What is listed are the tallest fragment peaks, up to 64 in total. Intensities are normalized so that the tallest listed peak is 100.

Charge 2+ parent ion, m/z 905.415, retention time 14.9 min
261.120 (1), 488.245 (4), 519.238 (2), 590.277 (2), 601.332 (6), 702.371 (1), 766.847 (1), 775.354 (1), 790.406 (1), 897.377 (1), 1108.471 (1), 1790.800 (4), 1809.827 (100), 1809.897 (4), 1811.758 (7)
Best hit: PYGGLITSEGNMAEENK
P(correct): 0.90
Intensity explained: 87%; Backbone bonds with an ion: 6 of 16; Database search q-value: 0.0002; Species: Akkermansia muciniphila; Neutral mass: 1808.815 Da
Assigned peaks: 1809.827 (prec); 601.332 (b6); 488.245 (b5); 519.238 (y4); 590.277 (y5); 1108.471 (y10); 261.120 (b2); 702.371 (b7); 766.847 (y15-17(2+)); 775.354 (y15(2+))

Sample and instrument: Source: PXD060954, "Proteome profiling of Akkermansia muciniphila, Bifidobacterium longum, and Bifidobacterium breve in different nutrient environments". The sample is from Akkermansia muciniphila ATCC BAA-835. The sample: strain: ATCC BAA-835; treatment: monoculture; medium: BHI base medium; material: cell pellet; time: 24 h. The peptides result from digestion with trypsin. Acquisition was done on timsTOF Pro.